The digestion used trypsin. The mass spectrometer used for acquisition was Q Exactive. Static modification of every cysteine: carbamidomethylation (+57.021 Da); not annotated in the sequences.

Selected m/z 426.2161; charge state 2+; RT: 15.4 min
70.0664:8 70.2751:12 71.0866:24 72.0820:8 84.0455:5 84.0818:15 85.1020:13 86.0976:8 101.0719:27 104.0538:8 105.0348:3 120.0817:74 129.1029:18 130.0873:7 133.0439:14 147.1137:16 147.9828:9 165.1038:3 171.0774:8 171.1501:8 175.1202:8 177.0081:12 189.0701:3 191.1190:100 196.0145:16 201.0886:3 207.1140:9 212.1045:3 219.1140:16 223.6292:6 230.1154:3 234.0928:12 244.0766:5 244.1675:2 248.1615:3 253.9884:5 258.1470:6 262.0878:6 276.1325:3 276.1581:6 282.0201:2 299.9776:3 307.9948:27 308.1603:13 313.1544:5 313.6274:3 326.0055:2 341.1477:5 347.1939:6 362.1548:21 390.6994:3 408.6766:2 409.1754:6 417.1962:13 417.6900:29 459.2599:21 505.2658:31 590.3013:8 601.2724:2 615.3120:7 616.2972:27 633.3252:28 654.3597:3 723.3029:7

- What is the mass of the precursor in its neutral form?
  From (m/z − 1.00728) × 2 we get 850.418 Da.

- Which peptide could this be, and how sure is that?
  AFQSAAEK
Certainty: 0.99
Competing matches: none close

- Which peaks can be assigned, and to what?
  imm. E-H2O at 84.0455 | imm. K-NH3 at 84.0818 | imm. Q at 101.0719 | imm. F at 120.0817 | y1-H2O at 129.1029 | y1-NH3 at 130.0873 | y1 at 147.1137 | a2 at 191.1190 | internal-AE at 201.0886 | internal-SAA-H2O at 212.1045 | b2 at 219.1140 | internal-SAA at 230.1154 | y2-H2O at 258.1470 | y2 at 276.1581 | y6-H2O^2 at 308.1603 | y3 at 347.1939 | y7^2 at 390.6994 | y5 at 505.2658 | y6-H2O at 615.3120 | y6-NH3 at 616.2972 | y6 at 633.3252

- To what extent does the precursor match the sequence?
  By calculation the m/z is 426.2165, which means an error of -1.0 ppm.

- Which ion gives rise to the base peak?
  Identity of m/z 191.1190: a2 - the first 2 residues (AF), charge 1+, minus CO.

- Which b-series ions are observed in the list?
  b2.